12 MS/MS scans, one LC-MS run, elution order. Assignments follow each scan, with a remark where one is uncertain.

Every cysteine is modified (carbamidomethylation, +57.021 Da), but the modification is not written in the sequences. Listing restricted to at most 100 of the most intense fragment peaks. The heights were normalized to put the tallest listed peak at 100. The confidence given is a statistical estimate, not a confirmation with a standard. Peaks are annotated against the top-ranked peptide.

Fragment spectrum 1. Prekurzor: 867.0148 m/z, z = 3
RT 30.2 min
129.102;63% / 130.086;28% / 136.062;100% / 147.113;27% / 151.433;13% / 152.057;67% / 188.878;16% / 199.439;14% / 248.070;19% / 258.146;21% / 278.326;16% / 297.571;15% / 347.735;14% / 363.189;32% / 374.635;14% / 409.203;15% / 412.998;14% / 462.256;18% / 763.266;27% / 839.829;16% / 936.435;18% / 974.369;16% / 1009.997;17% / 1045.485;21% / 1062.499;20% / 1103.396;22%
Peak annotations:
* 147.113 = y1 +K
* 363.189 = y3 +SE
* 462.256 = y4 +V
* 1062.499 = y9
* 763.266 = b6
* 129.102 = y1-H2O
* 130.086 = y1-NH3
* 258.146 = y2-H2O
* 1045.485 = y9-NH3
* 974.369 = b8-H3PO4
* 1103.396 = b9-H3PO4
* 248.070 = a2
Best match: DCSREDT(+79.97)QETSFNDKQDVSEK via the M+1 peak, probability 55% or DCSREDTQETS(+79.97)FNDKQDVSEK via the M+1 peak, probability 15% or DCSREDTQET(+79.97)SFNDKQDVSEK via the M+1 peak, probability 10% or DCS(+79.97)REDTQETSFNDKQDVSEK via the M+1 peak, probability 5%
Too few site-determining ions to place the modification firmly.

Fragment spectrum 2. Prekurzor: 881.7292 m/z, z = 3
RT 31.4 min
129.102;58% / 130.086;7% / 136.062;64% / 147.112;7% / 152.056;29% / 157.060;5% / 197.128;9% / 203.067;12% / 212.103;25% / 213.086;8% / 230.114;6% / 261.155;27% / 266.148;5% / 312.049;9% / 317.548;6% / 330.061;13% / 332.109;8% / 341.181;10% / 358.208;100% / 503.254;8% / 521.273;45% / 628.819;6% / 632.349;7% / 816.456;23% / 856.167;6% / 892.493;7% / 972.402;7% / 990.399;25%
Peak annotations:
* 147.112 = y1 +K
* 261.155 = y2 +N
* 358.208 = y3 +P
* 521.273 = y4 +Y
* 816.456 = y7 +PVV
* 203.067 = b2 +SD
* 332.109 = b3 +E
* 990.399 = b9
* 129.102 = y1-H2O
* 130.086 = y1-NH3
* 341.181 = y3-NH3
* 972.402 = b9-H2O
* 197.128 = internal-PV
* 212.103 = internal-NP
Best match: SDESSVDRNPSKENNS(+79.97)PVVYPNK via the M+1 peak, probability 65% or SDESSVDRNPS(+79.97)KENNSPVVYPNK via the M+1 peak, probability 10% or SDES(+79.97)SVDRNPSKENNSPVVYPNK via the M+1 peak, probability 10% or SDESS(+79.97)VDRNPSKENNSPVVYPNK via the M+1 peak, probability 10%
Too few site-determining ions to place the modification firmly.

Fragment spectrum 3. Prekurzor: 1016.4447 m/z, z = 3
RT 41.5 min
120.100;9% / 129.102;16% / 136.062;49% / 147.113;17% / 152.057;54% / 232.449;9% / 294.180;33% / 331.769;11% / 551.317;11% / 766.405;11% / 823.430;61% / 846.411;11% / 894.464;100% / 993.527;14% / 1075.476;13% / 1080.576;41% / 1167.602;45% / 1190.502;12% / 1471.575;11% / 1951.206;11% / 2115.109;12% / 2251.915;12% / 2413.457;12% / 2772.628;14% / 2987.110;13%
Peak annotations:
* 147.113 = y1 +K
* 294.180 = y2 +F
* 551.317 = y5 +GTV
* 766.405 = y7 +SQ
* 823.430 = y8 +G
* 894.464 = y9 +A
* 993.527 = y10 +V
* 1080.576 = y11 +S
* 1167.602 = y12 +S
* 129.102 = y1-H2O
* 846.411 = b7-H3PO4
* 1075.476 = b9-H3PO4
* 1190.502 = b10-H3PO4
* 1471.575 = b13-H2O
Best match: LTRYS(+79.97)QDDNDGGSSSSGASSVAGSQGTVFK via the M+2 peak, probability 65% or LT(+79.97)RYSQDDNDGGSSSSGASSVAGSQGTVFK via the M+2 peak, probability 25%
Too few site-determining ions to place the modification firmly.

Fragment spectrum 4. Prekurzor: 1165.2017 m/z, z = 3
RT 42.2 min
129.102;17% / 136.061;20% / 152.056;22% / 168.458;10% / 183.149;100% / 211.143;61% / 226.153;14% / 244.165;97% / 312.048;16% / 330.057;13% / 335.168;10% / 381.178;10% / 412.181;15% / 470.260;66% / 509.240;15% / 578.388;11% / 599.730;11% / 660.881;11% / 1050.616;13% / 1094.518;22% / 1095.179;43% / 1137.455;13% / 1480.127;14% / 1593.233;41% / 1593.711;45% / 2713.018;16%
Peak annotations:
* 244.165 = y2 +PK
* 470.260 = y4 +PE
* 1593.233 = y28^2+
* 211.143 = b2 +LP
* 129.102 = y1-H2O
* 226.153 = y2-H2O
* 183.149 = a2
* 381.178 = internal-PPGE
* 412.181 = internal-PGEQ
Best match: LPPGEQGESEEDTEYMTPTS(+79.97)RPVGVQKPEPK via the M+1 peak, probability 15% or LPPGEQGESEEDTEYMT(+79.97)PTSRPVGVQKPEPK via the M+1 peak, probability 15% or LPPGEQGES(+79.97)EEDTEYMTPTSRPVGVQKPEPK via the M+1 peak, probability 10% or LPPGEQGESEEDTEYMTPT(+79.97)SRPVGVQKPEPK via the M+1 peak, probability 5%
Too few site-determining ions to place the modification firmly.

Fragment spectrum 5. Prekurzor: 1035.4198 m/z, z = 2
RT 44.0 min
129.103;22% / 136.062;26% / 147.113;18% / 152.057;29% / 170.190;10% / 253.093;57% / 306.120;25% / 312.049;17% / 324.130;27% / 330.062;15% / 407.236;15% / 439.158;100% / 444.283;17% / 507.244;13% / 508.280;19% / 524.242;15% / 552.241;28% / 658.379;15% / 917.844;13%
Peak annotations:
* 147.113 = y1 +K
* 407.236 = y3 +M(+15.99)L
* 508.280 = y4 +T
* 324.130 = b3 +ADH
* 439.158 = b4 +D
* 552.241 = b5 +L
* 129.103 = y1-H2O
* 444.283 = y4-CH4SO
* 658.379 = y6-CH4SO
* 306.120 = b3-H2O
* 524.242 = a5
* 253.093 = internal-DH
Best match: ADHDLGDDENS(+79.97)VDVTM(+15.99)LK, probability 85%
Share of listed intensity explained: 74%; Specificity: one end was not made by the enzyme

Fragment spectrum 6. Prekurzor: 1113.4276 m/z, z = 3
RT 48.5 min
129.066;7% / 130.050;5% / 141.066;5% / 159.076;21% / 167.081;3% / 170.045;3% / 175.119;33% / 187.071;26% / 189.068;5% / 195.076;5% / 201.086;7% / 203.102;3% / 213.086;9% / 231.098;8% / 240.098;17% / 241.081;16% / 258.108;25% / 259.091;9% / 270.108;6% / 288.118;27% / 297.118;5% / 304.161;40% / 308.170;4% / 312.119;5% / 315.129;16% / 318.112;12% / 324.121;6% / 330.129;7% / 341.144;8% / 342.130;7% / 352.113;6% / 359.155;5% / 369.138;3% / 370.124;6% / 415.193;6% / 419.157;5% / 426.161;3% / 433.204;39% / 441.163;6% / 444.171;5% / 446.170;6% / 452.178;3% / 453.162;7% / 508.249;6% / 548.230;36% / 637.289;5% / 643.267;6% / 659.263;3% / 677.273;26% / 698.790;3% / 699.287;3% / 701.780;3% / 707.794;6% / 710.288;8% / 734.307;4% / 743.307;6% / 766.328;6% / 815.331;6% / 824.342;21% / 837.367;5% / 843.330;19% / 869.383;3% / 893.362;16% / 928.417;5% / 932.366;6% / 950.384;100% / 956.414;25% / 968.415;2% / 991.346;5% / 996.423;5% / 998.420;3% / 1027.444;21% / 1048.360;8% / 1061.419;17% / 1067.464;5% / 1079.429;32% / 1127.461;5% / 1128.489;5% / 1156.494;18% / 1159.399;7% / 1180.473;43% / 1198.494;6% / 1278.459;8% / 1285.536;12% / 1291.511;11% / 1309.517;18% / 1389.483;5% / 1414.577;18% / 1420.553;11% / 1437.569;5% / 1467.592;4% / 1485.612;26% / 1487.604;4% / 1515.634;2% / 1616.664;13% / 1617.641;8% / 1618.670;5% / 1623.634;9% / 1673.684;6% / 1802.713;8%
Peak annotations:
* 175.119 = y1 +R
* 304.161 = y2 +E
* 433.204 = y3 +E
* 548.230 = y4 +D
* 677.273 = y5 +E
* 824.342 = y6 +F
* 991.346 = y7 +S(+79.97)
* 1048.360 = y8 +G
* 1278.459 = y10 +TE
* 159.076 = b2 +TG
* 288.118 = b3 +E
* 419.157 = b4 +M
* 843.330 = b8
* 956.414 = b9 +I
* 1027.444 = b10 +A
* 1156.494 = b11 +E
* 1285.536 = b12 +E
* 643.267 = b12^2+
* 1414.577 = b13 +E
* 707.794 = b13^2+
* 1485.612 = b14 +A
* 743.307 = b14^2+
* 1616.664 = b15 +M
* 1673.684 = b16 +G
* 1802.713 = b17 +E
* 415.193 = y3-H2O
* 659.263 = y5-H2O
* 893.362 = y7-H3PO4
* 950.384 = y8-H3PO4
* 1079.429 = y9-H3PO4
* 1159.399 = y9-H2O
* 1180.473 = y10-H3PO4
* 1309.517 = y11-H3PO4
* 1389.483 = y11-H2O
* 1437.569 = y12-H3PO4
* 1623.634 = y14-H3PO4
* 141.066 = b2-H2O
* 270.108 = b3-H2O
* 698.790 = b13-H2O^2+
* 1467.592 = b14-H2O
* 734.307 = b14-H2O^2+
* 815.331 = a8
* 928.417 = a9
* 187.071 = internal-GE
* 189.068 = internal-MG
* 201.086 = internal-AE
* 203.102 = internal-TE-CO
* 213.086 = internal-TE-H2O
* 231.098 = internal-TE
* 240.098 = internal-EQ-H2O
* 241.081 = internal-EE-H2O
* 258.108 = internal-EQ
* 259.091 = internal-EE
* 297.118 = internal-GEQ-H2O
* 308.170 = internal-GHI
* 312.119 = internal-AEE-H2O
* 315.129 = internal-GEQ
* 318.112 = internal-GEM
* 330.129 = internal-AEE
* 341.144 = internal-QET-H2O
* 359.155 = internal-QET
* 444.171 = internal-GEQE
* 446.170 = internal-MGEQ
* 699.287 = b13-H2O^2+ isotope
Best match: TGEMTEGHIAEEEAMGEQETEGS(+79.97)FEDEER via the M+1 peak, probability 99%
Share of listed intensity explained: 82%

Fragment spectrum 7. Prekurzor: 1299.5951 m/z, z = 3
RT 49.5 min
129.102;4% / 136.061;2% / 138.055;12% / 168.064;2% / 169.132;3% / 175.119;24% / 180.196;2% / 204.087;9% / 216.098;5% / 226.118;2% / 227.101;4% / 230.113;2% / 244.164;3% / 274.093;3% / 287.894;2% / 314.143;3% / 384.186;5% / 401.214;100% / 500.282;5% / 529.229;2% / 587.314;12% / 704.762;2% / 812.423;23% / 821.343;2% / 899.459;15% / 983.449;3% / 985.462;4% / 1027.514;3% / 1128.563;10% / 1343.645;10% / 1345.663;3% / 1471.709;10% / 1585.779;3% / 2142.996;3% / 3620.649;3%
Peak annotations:
* 175.119 = y1 +R
* 401.214 = y3 +PE
* 500.282 = y4 +V
* 587.314 = y5 +S
* 812.423 = y7 +PQ
* 899.459 = y8 +S
* 1027.514 = y9 +Q
* 1128.563 = y10 +T
* 1343.645 = y12 +SQ
* 1471.709 = y13 +Q
* 985.462 = b9
* 384.186 = y3-NH3
* 216.098 = internal-QS
* 226.118 = internal-PQ
* 227.101 = internal-PE
* 230.113 = internal-QT
* 314.143 = internal-QQG
Best match: KQQGLDDAEQGSLSDDAASVS(+79.97)QIQSQTQSPQSVPER via the M+2 peak, probability 25% or KQQGLDDAEQGSLSDDAAS(+79.97)VSQIQSQTQSPQSVPER via the M+2 peak, probability 25% or KQQGLDDAEQGSLS(+79.97)DDAASVSQIQSQTQSPQSVPER via the M+2 peak, probability 20% or KQQGLDDAEQGS(+79.97)LSDDAASVSQIQSQTQSPQSVPER via the M+2 peak, probability 20%
Too few site-determining ions to place the modification firmly.

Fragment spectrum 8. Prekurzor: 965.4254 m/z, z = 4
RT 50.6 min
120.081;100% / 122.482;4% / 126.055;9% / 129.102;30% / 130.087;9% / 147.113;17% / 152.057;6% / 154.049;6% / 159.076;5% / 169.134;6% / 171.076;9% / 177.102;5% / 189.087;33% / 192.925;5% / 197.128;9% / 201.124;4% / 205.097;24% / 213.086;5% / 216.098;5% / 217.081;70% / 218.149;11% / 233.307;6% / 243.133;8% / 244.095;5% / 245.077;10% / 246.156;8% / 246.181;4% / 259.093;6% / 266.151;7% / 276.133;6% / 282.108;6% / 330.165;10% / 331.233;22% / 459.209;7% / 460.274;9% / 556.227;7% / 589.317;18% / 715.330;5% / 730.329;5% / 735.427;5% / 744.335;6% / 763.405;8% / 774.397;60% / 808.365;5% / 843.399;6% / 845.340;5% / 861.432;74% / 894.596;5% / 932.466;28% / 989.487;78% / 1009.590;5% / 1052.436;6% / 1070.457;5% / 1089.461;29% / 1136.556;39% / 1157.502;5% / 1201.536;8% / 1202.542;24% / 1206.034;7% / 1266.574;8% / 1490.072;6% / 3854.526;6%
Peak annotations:
* 147.113 = y1 +K
* 218.149 = y2 +A
* 331.233 = y3 +L
* 460.274 = y4 +E
* 589.317 = y5 +E
* 774.397 = y7 +GQ
* 861.432 = y8 +S
* 932.466 = y9 +A
* 989.487 = y10 +G
* 1136.556 = y11 +F
* 217.081 = b2 +SE
* 330.165 = b3 +L
* 459.209 = b4 +E
* 1089.461 = b9
* 1202.542 = b10 +I
* 129.102 = y1-H2O
* 130.087 = y1-NH3
* 201.124 = y2-NH3
* 556.227 = b5-H2O
* 189.087 = a2
* 159.076 = internal-AS
* 169.134 = internal-PV-CO
* 177.102 = internal-FG-CO
* 197.128 = internal-PV
* 205.097 = internal-FG
* 213.086 = internal-PD
* 216.098 = internal-GAS
* 243.133 = internal-EL
* 245.077 = internal-ED
* 259.093 = internal-EE
* 276.133 = internal-FGA
* 120.081 = immonium F
Best match: SELEDEKEEISS(+79.97)PDMCPRPESPVFGASGQEELAK via the M+1 peak, probability 55% or SELEDEKEEISSPDMCPRPES(+79.97)PVFGASGQEELAK via the M+1 peak, probability 25% or SELEDEKEEIS(+79.97)SPDMCPRPESPVFGASGQEELAK via the M+1 peak, probability 10%
Too few site-determining ions to place the modification firmly.

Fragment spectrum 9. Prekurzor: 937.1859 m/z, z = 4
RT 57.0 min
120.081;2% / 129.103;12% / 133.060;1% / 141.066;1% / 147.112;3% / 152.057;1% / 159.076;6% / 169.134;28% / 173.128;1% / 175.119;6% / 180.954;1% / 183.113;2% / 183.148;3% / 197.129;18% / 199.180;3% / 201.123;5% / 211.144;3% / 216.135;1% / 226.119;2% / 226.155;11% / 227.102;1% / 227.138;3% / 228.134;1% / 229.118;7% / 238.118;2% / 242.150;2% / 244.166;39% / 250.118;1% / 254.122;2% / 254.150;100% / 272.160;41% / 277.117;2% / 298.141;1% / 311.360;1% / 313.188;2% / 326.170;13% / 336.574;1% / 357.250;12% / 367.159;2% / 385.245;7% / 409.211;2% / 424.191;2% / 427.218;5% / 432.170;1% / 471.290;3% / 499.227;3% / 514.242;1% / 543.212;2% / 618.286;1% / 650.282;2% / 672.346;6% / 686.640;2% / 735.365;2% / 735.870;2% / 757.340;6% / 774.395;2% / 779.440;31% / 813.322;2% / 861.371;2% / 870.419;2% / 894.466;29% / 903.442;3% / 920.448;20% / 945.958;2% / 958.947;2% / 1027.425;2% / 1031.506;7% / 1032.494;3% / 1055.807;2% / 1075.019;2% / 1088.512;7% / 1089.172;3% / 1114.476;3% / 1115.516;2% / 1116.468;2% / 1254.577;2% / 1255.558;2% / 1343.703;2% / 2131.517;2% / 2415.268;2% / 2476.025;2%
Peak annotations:
* 147.112 = y1 +K
* 244.166 = y2 +P
* 357.250 = y3 +L
* 471.290 = y4 +N
* 774.395 = y7 +SSE
* 903.442 = y8 +E
* 1031.506 = y9 +Q
* 672.346 = y12^2+ +PSK
* 159.076 = b2 +AS
* 272.160 = b3 +L
* 385.245 = b4 +L
* 129.103 = y1-H2O
* 226.155 = y2-H2O
* 227.138 = y2-NH3
* 735.365 = y14-H3PO4^2+
* 1075.019 = y20-H3PO4^2+
* 141.066 = b2-H2O
* 254.150 = b3-H2O
* 870.419 = b16-H2O^2+
* 169.134 = internal-PV-CO
* 173.128 = internal-SL-CO
* 183.113 = internal-SL-H2O
* 183.148 = internal-LP-CO
* 197.129 = internal-PV
* 201.123 = internal-SL
* 211.144 = internal-LP
* 216.135 = internal-SK
* 228.134 = internal-NL
* 229.118 = internal-VE
* 313.188 = internal-PSK
* 326.170 = internal-PVE
* 427.218 = internal-PVET
* 432.170 = internal-TSQD
* 120.081 = immonium F
* 735.870 = y14-H3PO4^2+ isotope
Best match: ASLLPVETSQDLEDKMEGSFGS(+79.97)PSKQESSENLPK via the M+1 peak, probability 85%
Share of listed intensity explained: 68%

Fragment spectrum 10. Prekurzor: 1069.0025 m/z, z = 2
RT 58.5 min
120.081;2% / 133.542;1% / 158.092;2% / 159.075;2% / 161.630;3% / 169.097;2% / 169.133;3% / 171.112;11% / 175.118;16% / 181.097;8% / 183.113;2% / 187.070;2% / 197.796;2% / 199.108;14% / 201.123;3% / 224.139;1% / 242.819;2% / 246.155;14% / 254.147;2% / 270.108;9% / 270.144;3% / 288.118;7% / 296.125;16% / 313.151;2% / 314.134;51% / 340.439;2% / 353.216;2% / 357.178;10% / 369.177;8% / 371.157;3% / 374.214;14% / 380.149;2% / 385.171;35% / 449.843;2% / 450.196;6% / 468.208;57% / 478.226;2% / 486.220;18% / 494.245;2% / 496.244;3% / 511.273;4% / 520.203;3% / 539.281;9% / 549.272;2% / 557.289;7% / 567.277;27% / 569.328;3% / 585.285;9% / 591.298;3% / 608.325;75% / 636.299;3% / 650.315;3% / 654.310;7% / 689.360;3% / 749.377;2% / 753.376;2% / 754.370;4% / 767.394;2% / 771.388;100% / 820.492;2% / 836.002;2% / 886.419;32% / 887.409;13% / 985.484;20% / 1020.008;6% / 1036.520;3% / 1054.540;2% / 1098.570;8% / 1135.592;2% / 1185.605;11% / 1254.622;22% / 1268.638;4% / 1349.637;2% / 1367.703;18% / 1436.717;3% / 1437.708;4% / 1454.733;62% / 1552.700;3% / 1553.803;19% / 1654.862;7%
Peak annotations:
* 175.118 = y1 +R
* 246.155 = y2 +A
* 374.214 = y3 +Q
* 511.273 = y4 +H
* 608.325 = y5 +P
* 771.388 = y6 +Y
* 886.419 = y7 +D
* 985.484 = y8 +V
* 1098.570 = y9 +L
* 1185.605 = y10 +S
* 1552.700 = y13 +SLS(+79.97)
* 199.108 = b2 +PT
* 314.134 = b3 +D
* 385.171 = b4 +A
* 486.220 = b5 +T
* 585.285 = b6 +V
* 158.092 = y1-NH3
* 494.245 = y4-NH3
* 591.298 = y5-NH3
* 754.370 = y6-NH3
* 1254.622 = y11-H3PO4
* 1367.703 = y12-H3PO4
* 1454.733 = y13-H3PO4
* 1553.803 = y14-H3PO4
* 1654.862 = y15-H3PO4
* 181.097 = b2-H2O
* 296.125 = b3-H2O
* 468.208 = b5-H2O
* 567.277 = b6-H2O
* 654.310 = b7-H2O
* 767.394 = b8-H2O
* 1054.540 = b11-H3PO4
* 1268.638 = b13-H3PO4
* 171.112 = a2
* 357.178 = a4
* 557.289 = a6
* 1020.008 = precursor-H3PO4^2+
* 159.075 = internal-DA-CO
* 183.113 = internal-TV-H2O
* 187.070 = internal-DA
* 201.123 = internal-TV
* 270.108 = internal-TDA-H2O
* 288.118 = internal-TDA
Best match: PTDATVSLS(+79.97)SLVDYPHQAR, probability 95%
Share of listed intensity explained: 87%

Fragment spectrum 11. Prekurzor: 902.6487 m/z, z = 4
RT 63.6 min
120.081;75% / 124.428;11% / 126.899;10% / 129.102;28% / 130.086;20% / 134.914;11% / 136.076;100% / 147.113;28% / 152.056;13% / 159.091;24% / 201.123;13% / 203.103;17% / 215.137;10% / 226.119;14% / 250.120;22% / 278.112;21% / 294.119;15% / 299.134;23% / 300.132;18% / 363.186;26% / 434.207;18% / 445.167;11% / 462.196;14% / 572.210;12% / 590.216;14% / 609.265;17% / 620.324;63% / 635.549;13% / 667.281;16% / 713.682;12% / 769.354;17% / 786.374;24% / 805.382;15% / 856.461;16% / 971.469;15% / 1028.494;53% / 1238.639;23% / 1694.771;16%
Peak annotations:
* 147.113 = y1 +K
* 363.186 = y3 +SE
* 620.324 = y6 +GSL
* 856.461 = y8 +HV
* 971.469 = y9 +D
* 1028.494 = y10 +G
* 1238.639 = y12 +PL
* 129.102 = y1-H2O
* 130.086 = y1-NH3
* 590.216 = b6-NH3
* 201.123 = internal-VT
* 250.120 = internal-YN-CO
* 278.112 = internal-YN
* 299.134 = internal-PSN
* 300.132 = internal-NGQ
* 462.196 = internal-PSNY
* 120.081 = immonium F
* 136.076 = immonium Y
* 159.091 = immonium W
Best match: GSYNGQIGWFPSNYVTEEGDS(+79.97)PLGDHVGSLSEK via the M+1 peak, probability 35% or GSYNGQIGWFPS(+79.97)NYVTEEGDSPLGDHVGSLSEK via the M+1 peak, probability 10% or GS(+79.97)YNGQIGWFPSNYVTEEGDSPLGDHVGSLSEK via the M+1 peak, probability 5%
Too few site-determining ions to place the modification firmly.

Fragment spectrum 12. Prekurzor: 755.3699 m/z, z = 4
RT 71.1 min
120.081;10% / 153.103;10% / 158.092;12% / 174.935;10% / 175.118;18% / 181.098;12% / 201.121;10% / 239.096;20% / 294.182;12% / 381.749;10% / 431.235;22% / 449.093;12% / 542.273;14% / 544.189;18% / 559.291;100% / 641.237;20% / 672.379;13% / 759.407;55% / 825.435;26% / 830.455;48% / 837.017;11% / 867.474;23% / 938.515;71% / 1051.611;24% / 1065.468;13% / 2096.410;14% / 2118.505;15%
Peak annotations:
* 175.118 = y1 +R
* 431.235 = y3 +QQ
* 559.291 = y4 +Q
* 672.379 = y5 +L
* 759.407 = y6 +S
* 830.455 = y7 +A
* 867.474 = b8
* 938.515 = b9 +A
* 1051.611 = b10 +L
* 158.092 = y1-NH3
* 542.273 = y4-NH3
* 201.121 = internal-SL
* 544.189 = internal-PEDSD
* 641.237 = internal-PPEDSD
Best match: LPLTEAELALIAT(+79.97)PPEDSDMASLQQQR via the M+1 peak, probability 60% or LPLTEAELALIATPPEDS(+79.97)DMASLQQQR via the M+1 peak, probability 25%
Too few site-determining ions to place the modification firmly.

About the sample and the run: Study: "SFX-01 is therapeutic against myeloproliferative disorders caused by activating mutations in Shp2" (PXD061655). The sample material stems from Mus musculus. The study tests whether the sulforaphane complex SFX-01 inhibits hyperactive Shp2 in a Ptpn11 D61G mouse model of Noonan syndrome. For phosphoproteomics, CD11b+ myeloid bone marrow cells from wild-type or Ptpn11 D61G heterozygous mice were treated with PBS or 10 µM SFX-01 for 2 h, and their phosphopeptides were profiled. Recorded for this sample: material: CD11b+ myeloid bone marrow cells; genotype: Ptpn11 D61G heterozygous; time: 2 h; medium: serum-free medium; extract: TiO2-enriched phosphopeptides. Digestion of the proteins employed trypsin. Mass spectrometer used: Q Exactive.